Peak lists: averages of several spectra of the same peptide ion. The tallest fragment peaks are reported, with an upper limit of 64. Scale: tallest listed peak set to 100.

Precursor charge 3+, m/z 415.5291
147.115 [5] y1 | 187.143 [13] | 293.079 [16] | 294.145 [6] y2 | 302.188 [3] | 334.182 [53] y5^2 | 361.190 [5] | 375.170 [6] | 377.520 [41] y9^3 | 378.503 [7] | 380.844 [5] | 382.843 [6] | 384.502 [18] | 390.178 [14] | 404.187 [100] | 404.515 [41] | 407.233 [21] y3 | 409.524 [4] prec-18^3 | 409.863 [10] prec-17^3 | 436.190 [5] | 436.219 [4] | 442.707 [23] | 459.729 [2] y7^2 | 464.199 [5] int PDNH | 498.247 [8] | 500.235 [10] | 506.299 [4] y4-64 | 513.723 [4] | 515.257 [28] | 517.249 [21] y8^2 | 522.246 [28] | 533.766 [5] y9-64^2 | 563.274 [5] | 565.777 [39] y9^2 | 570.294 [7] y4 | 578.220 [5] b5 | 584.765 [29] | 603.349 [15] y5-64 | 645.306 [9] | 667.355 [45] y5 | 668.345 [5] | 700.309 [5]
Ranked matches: {"NPDNHPYLM[+15.9949]K": 0.99}
PTMs: oxidation on M9 | Molecular formula: C54H81N15O17S | Calculated mass: 1243.5656 Da | Matched intensity: 42% | Bond coverage: 8 of 9 | From protein: Protein disulfide-isomerase (PDI, P52588)

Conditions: Organism(s): Zea mays. The fragmentation method was CID.